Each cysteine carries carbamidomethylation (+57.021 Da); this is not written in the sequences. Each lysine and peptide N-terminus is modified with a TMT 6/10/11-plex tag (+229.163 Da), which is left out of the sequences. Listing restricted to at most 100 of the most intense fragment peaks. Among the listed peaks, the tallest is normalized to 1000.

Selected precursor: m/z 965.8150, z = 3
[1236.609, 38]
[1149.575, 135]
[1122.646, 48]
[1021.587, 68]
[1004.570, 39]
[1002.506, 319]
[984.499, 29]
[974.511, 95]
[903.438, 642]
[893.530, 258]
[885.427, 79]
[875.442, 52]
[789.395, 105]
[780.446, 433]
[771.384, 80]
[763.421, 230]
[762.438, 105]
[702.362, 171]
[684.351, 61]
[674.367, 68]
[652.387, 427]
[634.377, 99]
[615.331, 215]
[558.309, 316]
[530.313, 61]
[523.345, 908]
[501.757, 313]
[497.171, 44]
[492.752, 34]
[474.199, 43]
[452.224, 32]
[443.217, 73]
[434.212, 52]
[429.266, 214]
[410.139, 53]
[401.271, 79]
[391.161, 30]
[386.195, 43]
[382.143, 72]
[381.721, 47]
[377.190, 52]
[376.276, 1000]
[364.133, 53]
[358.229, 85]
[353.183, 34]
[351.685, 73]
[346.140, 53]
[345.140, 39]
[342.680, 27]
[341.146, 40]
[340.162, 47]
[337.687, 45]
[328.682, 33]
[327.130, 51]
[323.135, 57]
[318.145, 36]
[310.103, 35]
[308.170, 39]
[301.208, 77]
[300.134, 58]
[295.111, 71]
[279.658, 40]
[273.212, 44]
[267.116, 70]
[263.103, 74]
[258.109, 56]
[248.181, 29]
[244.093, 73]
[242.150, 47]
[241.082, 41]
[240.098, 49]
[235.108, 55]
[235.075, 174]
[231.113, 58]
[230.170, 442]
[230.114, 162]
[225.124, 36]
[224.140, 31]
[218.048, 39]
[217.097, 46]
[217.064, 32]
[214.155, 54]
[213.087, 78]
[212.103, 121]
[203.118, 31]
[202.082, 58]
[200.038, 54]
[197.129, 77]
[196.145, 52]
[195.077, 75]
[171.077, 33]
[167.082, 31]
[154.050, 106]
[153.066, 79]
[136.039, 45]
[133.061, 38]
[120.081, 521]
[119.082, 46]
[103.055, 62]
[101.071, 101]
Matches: {"AGAEGSSNVFSM[Oxidation]FDQTQIQEFK": "99%"}
Precursor error: +2.4 ppm | Bonds covered: 18 of 21 | Observed mass: 2894.423 Da | Order taken from the database: M12-Q15
Fragment matches: immonium Q = 101.071; immonium F = 120.081; SN internal = 202.082; QT-H2O internal = 212.103; QI-CO internal = 214.155; SM[Oxidation]-H2O internal = 217.064; FS-H2O internal = 217.097; QT internal = 230.114; tag ion = 230.170; SM[Oxidation] internal = 235.075; FS internal = 235.108; QE-H2O internal = 240.098; QI internal = 242.150; DQ internal = 244.093; QE internal = 258.109; FD internal = 263.103; M[Oxidation]F-CO internal = 267.116; a1 = 273.212; M[Oxidation]F internal = 295.111; b1 = 301.208; DQT-H2O internal = 327.130; DQT internal = 345.140; b2 = 358.229; FSM[Oxidation]-H2O internal = 364.133; y1 = 376.276; y4-H2O^2 = 381.721; FSM[Oxidation] internal = 382.143; FDQ internal = 391.161; a3 = 401.271; M[Oxidation]FD internal = 410.139; b3 = 429.266; SM[Oxidation]FD internal = 497.171; y2 = 523.345; a4 = 530.313; b4 = 558.309; b5 = 615.331; y3-H2O = 634.377; y3 = 652.387; a6 = 674.367; b6-H2O = 684.351; b6 = 702.362; y4-H2O = 762.438; y4-NH3 = 763.421; b7-H2O = 771.384; y4 = 780.446; b7 = 789.395; a8 = 875.442; b8-H2O = 885.427; y5 = 893.530; b8 = 903.438; a9 = 974.511; b9-H2O = 984.499; b9 = 1002.506; y6-NH3 = 1004.570; y6 = 1021.587; y7 = 1122.646; b10 = 1149.575; b11 = 1236.609

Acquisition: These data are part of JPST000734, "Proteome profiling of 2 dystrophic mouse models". Organism: Mus musculus. The digesting enzyme was trypsin. Which instrument and fragmentation? Q Exactive and HCD.